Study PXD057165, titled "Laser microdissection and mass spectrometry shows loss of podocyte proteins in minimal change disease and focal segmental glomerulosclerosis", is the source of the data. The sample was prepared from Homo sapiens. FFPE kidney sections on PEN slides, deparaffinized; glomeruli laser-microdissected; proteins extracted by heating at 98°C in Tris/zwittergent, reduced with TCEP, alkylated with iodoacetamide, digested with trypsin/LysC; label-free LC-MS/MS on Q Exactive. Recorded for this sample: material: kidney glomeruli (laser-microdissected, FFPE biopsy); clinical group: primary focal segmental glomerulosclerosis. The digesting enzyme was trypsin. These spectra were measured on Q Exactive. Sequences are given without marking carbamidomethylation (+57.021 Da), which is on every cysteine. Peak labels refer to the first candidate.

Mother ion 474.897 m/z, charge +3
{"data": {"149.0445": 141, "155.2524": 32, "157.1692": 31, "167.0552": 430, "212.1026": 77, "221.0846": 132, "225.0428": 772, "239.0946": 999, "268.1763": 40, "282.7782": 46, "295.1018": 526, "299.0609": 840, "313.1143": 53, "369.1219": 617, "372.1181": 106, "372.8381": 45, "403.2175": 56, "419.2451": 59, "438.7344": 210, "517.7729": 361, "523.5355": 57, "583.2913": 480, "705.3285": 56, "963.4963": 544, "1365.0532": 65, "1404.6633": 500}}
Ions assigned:
403.2175: y_7++
438.7344: y_8++ +A
963.4963: y_9 +S
517.7729: y_10++ +A
583.2913: y_11++ +M
372.1181: b_3-NH3
Rank 1: QEMASASSSQR(me)GR(me) (speculative, 35%)